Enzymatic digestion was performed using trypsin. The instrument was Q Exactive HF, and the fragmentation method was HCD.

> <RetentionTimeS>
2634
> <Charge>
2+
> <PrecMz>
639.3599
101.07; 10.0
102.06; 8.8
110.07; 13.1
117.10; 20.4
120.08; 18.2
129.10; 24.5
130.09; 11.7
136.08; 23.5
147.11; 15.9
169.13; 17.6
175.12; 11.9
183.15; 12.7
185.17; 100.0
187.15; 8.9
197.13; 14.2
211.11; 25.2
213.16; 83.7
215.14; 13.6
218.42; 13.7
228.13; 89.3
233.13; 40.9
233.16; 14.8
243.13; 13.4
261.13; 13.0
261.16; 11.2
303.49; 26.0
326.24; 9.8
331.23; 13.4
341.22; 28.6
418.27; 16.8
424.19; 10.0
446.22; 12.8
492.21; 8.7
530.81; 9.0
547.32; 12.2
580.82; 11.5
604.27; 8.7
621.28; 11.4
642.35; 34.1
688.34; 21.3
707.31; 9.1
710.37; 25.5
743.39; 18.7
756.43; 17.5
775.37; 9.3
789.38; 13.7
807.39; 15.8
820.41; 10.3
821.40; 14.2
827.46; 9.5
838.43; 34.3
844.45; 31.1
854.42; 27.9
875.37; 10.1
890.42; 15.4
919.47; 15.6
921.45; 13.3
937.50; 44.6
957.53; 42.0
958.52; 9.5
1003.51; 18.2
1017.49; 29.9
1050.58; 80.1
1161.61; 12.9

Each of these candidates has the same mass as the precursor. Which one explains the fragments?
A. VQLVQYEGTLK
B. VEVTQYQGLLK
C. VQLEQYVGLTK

VQLVQYEGTLK (A).

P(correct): 0.99
Fragment matches: 101.07 -> immonium Q; 102.06 -> immonium E; 129.10 -> y1-H2O; 130.09 -> y1-NH3; 136.08 -> immonium Y; 147.11 -> y1; 211.11 -> b2-NH3; 228.13 -> b2; 341.22 -> b3; 418.27 -> y4; 580.82 -> y10-H2O^2+; 710.37 -> y6; 820.41 -> y7-H2O; 821.40 -> y7-NH3; 838.43 -> y7; 937.50 -> y8; 1050.58 -> y9; 1161.61 -> y10-NH3
Likely interfering peptide: M[Oxidation]LYSSSFDALK [z=2] - 261.13 -> b2; 331.23 -> y3; 424.19 -> b3; 854.42 -> y8; 1017.49 -> y9